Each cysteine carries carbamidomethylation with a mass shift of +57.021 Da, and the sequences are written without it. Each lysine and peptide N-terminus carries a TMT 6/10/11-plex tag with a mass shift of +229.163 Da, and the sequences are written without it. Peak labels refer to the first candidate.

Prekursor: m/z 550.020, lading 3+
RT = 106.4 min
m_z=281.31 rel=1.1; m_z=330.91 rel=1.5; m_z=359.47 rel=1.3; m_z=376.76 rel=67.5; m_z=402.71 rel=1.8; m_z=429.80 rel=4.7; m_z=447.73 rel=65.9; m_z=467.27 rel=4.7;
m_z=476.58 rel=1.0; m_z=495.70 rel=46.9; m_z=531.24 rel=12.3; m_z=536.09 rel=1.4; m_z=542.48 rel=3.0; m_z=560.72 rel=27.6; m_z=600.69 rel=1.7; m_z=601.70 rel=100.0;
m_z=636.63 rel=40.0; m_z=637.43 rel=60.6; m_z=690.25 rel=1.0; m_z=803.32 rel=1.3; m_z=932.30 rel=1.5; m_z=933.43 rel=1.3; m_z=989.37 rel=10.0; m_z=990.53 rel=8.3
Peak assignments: 601.70 (b9^2), 495.70 (b7^2), 636.63 (b10^2 or y10^2), 989.37 (b7), 467.27 (b6^2), 932.30 (b6), 803.32 (b5)
Call: FVTILEGVLAK (confidence 0.99)
Theoretical neutral mass: 1647.0377 Da
Matched intensity: 44%
Organism: Mus musculus
Measured neutral mass: 1647.038 Da
Order not shown by the fragments: F1-L5, V8-L9, A10-K11

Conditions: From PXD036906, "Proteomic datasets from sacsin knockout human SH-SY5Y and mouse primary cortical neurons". Taxonomy: Mus musculus. Cleaved with trypsin. Acquired with CID fragmentation. Fragment masses are of low resolution, good to about 0.5 m/z.